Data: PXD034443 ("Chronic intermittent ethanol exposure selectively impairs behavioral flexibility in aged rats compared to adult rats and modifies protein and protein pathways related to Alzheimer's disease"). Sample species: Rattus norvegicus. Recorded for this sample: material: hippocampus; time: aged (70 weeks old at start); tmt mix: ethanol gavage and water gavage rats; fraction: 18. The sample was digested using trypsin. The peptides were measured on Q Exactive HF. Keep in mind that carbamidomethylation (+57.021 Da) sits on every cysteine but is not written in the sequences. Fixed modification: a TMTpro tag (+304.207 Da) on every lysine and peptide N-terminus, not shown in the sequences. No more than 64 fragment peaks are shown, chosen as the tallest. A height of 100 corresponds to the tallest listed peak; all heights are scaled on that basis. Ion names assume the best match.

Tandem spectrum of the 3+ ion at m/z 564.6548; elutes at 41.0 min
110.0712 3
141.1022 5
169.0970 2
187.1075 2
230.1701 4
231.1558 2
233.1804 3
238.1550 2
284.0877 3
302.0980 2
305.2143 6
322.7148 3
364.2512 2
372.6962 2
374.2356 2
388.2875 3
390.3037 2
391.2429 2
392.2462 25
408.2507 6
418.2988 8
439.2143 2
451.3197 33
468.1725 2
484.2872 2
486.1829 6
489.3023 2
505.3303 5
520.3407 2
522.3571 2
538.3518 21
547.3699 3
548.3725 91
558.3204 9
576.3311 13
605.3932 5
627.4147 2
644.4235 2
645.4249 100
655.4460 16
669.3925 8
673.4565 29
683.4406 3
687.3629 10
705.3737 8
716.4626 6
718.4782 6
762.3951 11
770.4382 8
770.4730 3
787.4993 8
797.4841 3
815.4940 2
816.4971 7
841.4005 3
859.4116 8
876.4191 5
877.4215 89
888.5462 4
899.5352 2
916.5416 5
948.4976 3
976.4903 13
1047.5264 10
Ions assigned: internal-AP-CO 141.1022, internal-AP 169.0970, internal-EGD-H2O 284.0877, internal-EGD 302.0980, tag ion 305.2143, a1 364.2512, b1 392.2462, y1 451.3197, internal-PSEGD 486.1829, b2 489.3023, y2 548.3725, b3-H2O 558.3204, b3 576.3311, y3-H2O 627.4147, y3 645.4249, b4-H2O 687.3629, b4 705.3737, y4 716.4626, b5 762.3951, b6-H2O 859.4116, b6 877.4215, a7 948.4976, b7 976.4903, b8 1047.5264
Proposed peptide: SPSEGDVAPPK
Match probability: 99%
Elemental formula: C62[13C]14H124N14[15N]4O24
Mass error: +2.3 ppm
Intensity explained: 69%
Bonds covered: 10 of 10
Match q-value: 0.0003
Order not fixed by the main ion series: none